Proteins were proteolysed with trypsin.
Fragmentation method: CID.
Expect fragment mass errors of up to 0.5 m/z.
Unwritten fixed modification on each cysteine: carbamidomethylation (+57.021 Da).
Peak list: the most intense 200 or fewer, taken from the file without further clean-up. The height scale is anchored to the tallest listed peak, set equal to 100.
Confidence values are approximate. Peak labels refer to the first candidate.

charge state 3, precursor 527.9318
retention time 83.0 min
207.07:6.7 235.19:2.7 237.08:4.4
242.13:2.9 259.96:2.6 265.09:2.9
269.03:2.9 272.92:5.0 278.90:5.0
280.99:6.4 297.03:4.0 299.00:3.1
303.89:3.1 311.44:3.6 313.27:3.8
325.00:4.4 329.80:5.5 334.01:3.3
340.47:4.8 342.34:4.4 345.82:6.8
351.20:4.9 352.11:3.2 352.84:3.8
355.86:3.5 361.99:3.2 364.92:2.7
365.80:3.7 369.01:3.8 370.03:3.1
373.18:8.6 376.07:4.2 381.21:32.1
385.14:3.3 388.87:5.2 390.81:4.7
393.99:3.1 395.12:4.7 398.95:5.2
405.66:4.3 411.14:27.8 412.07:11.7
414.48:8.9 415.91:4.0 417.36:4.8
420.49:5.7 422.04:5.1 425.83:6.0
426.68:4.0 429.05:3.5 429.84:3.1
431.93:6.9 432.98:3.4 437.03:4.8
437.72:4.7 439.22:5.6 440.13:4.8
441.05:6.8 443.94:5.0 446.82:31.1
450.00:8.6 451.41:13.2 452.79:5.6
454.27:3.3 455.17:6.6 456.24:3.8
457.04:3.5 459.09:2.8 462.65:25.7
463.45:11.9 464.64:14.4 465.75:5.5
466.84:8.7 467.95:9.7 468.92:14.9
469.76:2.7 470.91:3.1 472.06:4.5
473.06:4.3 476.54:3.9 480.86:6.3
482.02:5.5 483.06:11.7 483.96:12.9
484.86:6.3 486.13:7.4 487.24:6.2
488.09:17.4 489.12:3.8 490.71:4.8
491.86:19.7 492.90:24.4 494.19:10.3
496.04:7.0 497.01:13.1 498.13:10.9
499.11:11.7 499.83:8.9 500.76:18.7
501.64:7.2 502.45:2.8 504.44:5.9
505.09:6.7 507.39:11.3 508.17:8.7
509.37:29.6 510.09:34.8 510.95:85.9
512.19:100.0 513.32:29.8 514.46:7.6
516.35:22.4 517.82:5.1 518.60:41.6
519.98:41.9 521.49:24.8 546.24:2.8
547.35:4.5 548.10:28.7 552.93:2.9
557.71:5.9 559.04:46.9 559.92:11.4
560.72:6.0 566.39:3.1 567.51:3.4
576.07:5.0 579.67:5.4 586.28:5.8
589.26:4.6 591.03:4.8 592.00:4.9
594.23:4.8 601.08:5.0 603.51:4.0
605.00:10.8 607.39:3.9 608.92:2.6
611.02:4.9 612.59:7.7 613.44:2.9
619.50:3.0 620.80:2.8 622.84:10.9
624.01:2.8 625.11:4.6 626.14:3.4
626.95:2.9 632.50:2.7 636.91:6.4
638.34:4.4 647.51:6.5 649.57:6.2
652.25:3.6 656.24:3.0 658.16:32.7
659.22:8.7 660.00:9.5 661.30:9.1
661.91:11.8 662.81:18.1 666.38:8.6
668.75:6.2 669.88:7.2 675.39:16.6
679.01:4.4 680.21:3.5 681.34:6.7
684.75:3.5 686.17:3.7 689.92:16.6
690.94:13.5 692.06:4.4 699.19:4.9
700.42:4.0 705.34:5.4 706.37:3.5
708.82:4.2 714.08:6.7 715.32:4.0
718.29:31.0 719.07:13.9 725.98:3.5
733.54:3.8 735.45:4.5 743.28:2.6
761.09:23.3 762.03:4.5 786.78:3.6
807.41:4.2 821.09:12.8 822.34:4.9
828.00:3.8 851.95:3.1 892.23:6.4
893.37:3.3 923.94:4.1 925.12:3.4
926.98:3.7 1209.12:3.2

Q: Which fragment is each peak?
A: 259.96 is y2, 373.18 is y3, 381.21 is b8(2+), 411.14 is y7(2+), 446.82 is y8(2+), 462.65 is b9(2+), 488.09 is y4, 489.12 is y4 iso1, 512.19 is b10(2+), 519.98 is b5, 559.04 is y5, 559.92 is y5 iso1, 591.03 is b6, 605.00 is b12(2+), 658.16 is y6, 659.22 is y6 iso1, 661.91 is b13(2+), 718.29 is b14(2+), 761.09 is b8, 762.03 is b8 iso1

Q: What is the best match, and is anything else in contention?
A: DM(ox)EGAAVAYVADLLK
Match probability: 0.99

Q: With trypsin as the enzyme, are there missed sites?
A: No missed sites.